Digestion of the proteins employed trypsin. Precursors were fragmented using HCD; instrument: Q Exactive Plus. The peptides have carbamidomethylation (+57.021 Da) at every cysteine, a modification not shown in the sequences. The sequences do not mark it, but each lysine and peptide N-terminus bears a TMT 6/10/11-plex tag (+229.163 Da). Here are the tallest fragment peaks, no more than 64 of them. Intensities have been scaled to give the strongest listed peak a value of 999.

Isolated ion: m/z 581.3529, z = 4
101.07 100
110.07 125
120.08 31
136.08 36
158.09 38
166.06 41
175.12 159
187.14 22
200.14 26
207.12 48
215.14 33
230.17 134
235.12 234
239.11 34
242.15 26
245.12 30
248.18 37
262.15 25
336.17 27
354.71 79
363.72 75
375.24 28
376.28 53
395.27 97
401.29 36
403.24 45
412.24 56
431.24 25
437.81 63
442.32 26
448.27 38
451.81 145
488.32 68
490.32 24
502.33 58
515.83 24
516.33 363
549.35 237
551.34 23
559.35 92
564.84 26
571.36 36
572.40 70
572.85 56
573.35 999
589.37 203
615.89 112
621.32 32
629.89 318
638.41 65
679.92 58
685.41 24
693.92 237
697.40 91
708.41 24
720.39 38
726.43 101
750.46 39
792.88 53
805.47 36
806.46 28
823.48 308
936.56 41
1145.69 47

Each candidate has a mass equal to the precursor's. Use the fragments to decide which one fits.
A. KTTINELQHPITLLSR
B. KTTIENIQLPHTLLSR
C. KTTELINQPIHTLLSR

KTTIENIQLPHTLLSR, choice B.

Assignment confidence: 99%
Fragment assignments: 101.07 [Q immonium] | 110.07 [H immonium] | 158.09 [y1-NH3] | 175.12 [y1] | 187.14 [internal-TI-CO] | 207.12 [internal-PH-CO] | 215.14 [internal-TI] | 230.17 [intact tag] | 235.12 [internal-PH] | 239.11 [internal-HT] | 242.15 [internal-IQ] | 245.12 [y2-NH3] | 262.15 [y2] | 336.17 [internal-PHT] | 354.71 [y6-H2O++] | 363.72 [y6++] | 375.24 [y3] | 395.27 [b3++] | 403.24 [y7-H2O++] | 412.24 [y7++] | 451.81 [b4++] | 488.32 [y4] | 516.33 [b5++] | 564.84 [b6-NH3++] | 571.36 [y5-H2O] | 573.35 [b6++] | 589.37 [y5] | 629.89 [b7++] | 685.41 [b8-NH3++] | 693.92 [b8++] | 708.41 [y6-H2O] | 726.43 [y6] | 750.46 [b9++] | 805.47 [y7-H2O] | 806.46 [y7-NH3] | 823.48 [y7] | 936.56 [y8] | 1145.69 [b6]